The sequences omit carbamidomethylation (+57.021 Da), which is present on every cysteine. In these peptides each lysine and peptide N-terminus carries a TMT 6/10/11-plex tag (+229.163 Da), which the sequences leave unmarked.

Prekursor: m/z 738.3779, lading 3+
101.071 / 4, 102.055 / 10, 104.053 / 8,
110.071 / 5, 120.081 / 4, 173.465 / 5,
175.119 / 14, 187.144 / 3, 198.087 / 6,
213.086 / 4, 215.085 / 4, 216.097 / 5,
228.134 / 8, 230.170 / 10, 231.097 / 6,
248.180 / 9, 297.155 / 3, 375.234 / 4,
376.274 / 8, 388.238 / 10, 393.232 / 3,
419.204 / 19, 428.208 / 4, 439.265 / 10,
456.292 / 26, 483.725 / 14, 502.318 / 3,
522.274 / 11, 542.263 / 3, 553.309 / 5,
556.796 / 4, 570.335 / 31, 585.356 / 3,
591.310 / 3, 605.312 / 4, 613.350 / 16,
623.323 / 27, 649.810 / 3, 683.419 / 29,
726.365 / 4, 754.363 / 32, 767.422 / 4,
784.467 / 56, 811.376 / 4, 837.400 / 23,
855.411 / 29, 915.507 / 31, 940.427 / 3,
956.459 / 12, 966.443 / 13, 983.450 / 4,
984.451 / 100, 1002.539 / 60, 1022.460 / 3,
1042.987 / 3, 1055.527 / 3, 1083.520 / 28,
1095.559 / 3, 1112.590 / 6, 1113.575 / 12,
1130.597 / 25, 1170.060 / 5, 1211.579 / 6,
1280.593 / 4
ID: YETMTEVQSMTINPALR
ID confidence: 0.99
Modified residues: only the fixed ones | Monoisotopic mass: 2212.1071 Da | Precursor mass error: +2.2 ppm | Intensity explained: 81% | Backbone bonds with an ion: 14 of 16 | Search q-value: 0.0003 | Protein match: ATP-dependent RNA helicase (CTHT_0033080, G0S5I5) | Protein positions: 98-114 | Species: Chaetomium thermophilum
Fragment matches: immonium Q 101.071, immonium E 102.055, immonium M 104.053, y1 175.119, internal QS-H2O 198.087, internal ET-H2O 213.086, internal QS 216.097, internal VQ 228.134, whole tag 230.170, internal ET 231.097, b1 393.232, y4-NH3 439.265, y4 456.292, b2 522.274, y5-NH3 553.309, y10-H2O 2+ 556.796, y5 570.335, b3-H2O 605.312, b3 623.323, y6 683.419, a4 726.365, b4 754.363, y7 784.467, b5-H2O 837.400, b5 855.411, y8 915.507, a6 956.459, b6-H2O 966.443, b6 984.451, y9 1002.539, a7 1055.527, b7 1083.520, y10-H2O 1112.590, y10-NH3 1113.575, y10 1130.597, b8 1211.579, b9-H2O 1280.593

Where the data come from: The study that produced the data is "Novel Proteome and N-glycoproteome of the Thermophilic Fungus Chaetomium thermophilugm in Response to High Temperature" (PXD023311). Origin (species): Thermochaetoides thermophila. The proteins had been digested by trypsin. The peptide ions were fragmented by HCD; the mass spectrometer was Q Exactive Plus.